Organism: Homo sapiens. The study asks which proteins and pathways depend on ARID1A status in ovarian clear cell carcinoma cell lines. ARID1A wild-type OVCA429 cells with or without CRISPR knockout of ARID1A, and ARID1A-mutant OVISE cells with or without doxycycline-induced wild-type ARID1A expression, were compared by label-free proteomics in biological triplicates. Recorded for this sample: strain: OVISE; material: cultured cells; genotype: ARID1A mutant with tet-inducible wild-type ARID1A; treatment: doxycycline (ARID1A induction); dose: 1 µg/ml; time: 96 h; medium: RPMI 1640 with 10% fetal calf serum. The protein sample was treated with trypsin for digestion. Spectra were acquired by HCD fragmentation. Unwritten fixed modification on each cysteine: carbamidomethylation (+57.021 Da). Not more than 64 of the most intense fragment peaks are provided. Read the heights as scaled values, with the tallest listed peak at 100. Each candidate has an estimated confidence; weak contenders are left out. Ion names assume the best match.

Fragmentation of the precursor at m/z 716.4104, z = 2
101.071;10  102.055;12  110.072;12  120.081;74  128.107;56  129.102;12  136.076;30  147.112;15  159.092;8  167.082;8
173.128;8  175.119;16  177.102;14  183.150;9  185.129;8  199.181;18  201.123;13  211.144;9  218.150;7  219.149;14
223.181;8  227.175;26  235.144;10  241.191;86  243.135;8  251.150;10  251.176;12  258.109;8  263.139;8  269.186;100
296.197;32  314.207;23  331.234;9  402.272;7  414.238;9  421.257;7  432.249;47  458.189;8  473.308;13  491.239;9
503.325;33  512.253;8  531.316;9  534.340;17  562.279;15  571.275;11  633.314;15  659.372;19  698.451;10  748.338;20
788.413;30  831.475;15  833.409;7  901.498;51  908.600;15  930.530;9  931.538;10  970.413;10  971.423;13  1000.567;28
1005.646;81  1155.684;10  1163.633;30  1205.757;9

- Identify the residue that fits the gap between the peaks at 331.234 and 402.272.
  A difference of 71.038 is observed; it matches alanine (A), residue mass 71.037.

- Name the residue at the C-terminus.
  Residue: lysine (K).

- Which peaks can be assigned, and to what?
  147.112: y1 +K, 218.150: y2 +A, 331.234: y3 +I, 402.272: y4 +A, 473.308: y5 +A, 659.372: y7 +AD, 788.413: y8 +E, 901.498: y9 +L, 1000.567: y10 +V, 1163.633: y11 +Y, 269.186: b2 +[Acetyl]-LL, 432.249: b3 +Y, 531.316: b4 +V, 129.102: y1-H2O, 201.123: y2-NH3, 314.207: y3-NH3, 251.176: b2-H2O, 414.238: b3-H2O, 128.107: a1, 241.191: a2, 503.325: a4, 185.129: internal AI, 235.144: internal YV-CO, 243.135: internal LE, 258.109: internal ADA, 263.139: internal YV, 102.055: immonium E, 136.076: immonium Y

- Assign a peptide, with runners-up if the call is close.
  [Acetyl]-LLYVLEADAAIAK (firm)

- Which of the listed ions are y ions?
  y1, y2, y3, y4, y5, y7, y8, y9, y10 and y11.

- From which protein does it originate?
  Periplakin (PPL, O60437), residues 81 to 93.

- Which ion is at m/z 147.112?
  m/z 147.112 represents y1, namely the last residue (K), charge 1+.